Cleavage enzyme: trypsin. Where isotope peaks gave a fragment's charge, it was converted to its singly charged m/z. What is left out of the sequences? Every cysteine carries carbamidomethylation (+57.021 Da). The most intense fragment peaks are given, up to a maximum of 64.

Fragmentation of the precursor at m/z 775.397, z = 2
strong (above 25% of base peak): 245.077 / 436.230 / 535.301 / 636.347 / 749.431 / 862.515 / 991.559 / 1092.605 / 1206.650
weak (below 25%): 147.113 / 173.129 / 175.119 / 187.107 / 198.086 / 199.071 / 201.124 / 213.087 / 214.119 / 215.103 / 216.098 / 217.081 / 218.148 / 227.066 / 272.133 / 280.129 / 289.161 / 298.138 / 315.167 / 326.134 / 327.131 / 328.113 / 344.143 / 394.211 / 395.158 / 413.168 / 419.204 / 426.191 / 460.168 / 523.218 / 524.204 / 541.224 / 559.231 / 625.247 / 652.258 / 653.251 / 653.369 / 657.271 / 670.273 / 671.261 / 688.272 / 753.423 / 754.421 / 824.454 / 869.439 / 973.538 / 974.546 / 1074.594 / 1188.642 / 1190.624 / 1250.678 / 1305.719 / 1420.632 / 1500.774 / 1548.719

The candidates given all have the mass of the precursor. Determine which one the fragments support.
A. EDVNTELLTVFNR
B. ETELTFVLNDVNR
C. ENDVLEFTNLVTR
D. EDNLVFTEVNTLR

A; EDVNTELLTVFNR. Matched b and y ions by option: 16 for A, 2 for B, 2 for C and 4 for D.

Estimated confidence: 99%
Fragment annotation:
ion	m/z
y7	862.515
y5	636.347
y6	749.431
y10	1206.650
y9	1092.605
y8	991.559
b2	245.077
y3	436.230
y4	535.301
y10-18	1188.642
b2-18	227.066
b5-18	541.224
int. TV-28	173.129
int. NT	216.098
y1	175.119
b3	344.143
y2	289.161
y9-18	1074.594
int. VN	214.119
a2	217.081
y3-17	419.204
y2-17	272.133
y11	1305.719
b3-18	326.134
int. TV	201.124
b6-18	670.273
int. NT-18	198.086
b5	559.231
y11^2+	653.369
int. DV-28	187.107
b6	688.272
int. DV	215.103
int. VNT	315.167